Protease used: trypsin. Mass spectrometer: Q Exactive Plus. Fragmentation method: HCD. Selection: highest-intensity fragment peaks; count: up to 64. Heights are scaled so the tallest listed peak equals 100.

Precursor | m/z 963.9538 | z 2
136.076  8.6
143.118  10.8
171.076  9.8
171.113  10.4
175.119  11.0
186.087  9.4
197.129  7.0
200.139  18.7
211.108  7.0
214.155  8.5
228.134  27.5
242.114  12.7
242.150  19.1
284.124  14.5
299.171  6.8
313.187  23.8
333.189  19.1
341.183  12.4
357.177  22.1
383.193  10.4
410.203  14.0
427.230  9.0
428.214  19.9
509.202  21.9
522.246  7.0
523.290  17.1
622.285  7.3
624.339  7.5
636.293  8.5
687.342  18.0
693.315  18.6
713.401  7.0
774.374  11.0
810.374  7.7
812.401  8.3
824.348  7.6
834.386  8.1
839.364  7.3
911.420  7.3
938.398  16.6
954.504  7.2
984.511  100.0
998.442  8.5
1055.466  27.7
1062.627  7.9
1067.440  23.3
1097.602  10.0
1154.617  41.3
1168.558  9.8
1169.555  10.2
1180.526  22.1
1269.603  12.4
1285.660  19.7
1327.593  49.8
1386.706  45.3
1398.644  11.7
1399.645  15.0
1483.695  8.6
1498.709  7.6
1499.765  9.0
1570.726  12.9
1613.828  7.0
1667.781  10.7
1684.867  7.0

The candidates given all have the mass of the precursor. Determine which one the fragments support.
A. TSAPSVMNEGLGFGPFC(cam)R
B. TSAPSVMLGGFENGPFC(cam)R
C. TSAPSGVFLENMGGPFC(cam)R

C = TSAPSGVFLENMGGPFC(cam)R. The b and y ions that match come to 7 for A, 7 for B and 13 for C.

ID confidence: probable
Identified fragments:
175.119,y1 +R
636.293,y5
693.315,y6 +G
824.348,y7 +M
938.398,y8 +N
1067.440,y9 +E
1180.526,y10 +L
1327.593,y11 +F
1483.695,y13 +GV
1570.726,y14 +S
1667.781,y15 +P
834.386,y15^2+
357.177,b4
171.076,b2-H2O
242.114,b3-H2O
341.183,int PSGV
Apparently also in the isolation window: QLANITMGLPLSPAADSAR (2+), giving b2 242.150, b3 313.187, y3 333.189, b4 427.230, y7 687.342, y8 774.374, y10 984.511, y11 1097.602, y12 1154.617, y13 1285.660, y14 1386.706, y16 1613.828, y17 1684.867